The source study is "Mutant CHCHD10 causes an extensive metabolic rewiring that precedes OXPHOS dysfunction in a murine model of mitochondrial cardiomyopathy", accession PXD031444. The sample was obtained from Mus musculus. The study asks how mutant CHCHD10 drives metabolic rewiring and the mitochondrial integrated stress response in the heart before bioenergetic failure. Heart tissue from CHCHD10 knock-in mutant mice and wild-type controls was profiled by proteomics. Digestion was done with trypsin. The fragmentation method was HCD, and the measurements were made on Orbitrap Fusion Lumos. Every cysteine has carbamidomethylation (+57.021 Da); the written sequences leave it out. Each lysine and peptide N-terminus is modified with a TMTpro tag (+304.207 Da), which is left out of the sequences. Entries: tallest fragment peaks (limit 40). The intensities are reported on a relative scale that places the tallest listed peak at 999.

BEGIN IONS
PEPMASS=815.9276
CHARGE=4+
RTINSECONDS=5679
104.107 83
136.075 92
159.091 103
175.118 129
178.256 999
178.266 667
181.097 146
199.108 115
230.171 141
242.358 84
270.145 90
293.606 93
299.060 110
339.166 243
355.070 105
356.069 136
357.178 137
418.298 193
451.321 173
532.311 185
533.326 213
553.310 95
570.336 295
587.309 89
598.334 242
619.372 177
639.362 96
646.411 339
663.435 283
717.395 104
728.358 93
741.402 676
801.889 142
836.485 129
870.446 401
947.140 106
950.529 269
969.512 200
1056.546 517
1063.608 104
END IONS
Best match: LDLW[Trp->Kynurenin]NLNNDTEVPTASISVEGNPALNR
Chance of being right: 40%
Lower-ranked matches: none
Peaks accounted for: y1 = 175.12 | y5 = 570.34 | y7 = 741.40 | y8 = 870.45 | y9 = 969.51 | y10 = 1056.55 | b1 = 418.30 | b2 = 533.33 | b3 = 646.41 | b4 = 836.49 | b5 = 950.53 | b6 = 1063.61 | y5-NH3 = 553.31 | internal PT-H2O = 181.10 | internal PT = 199.11 | internal PTA = 270.15 | internal PTAS = 357.18 | imm W = 159.09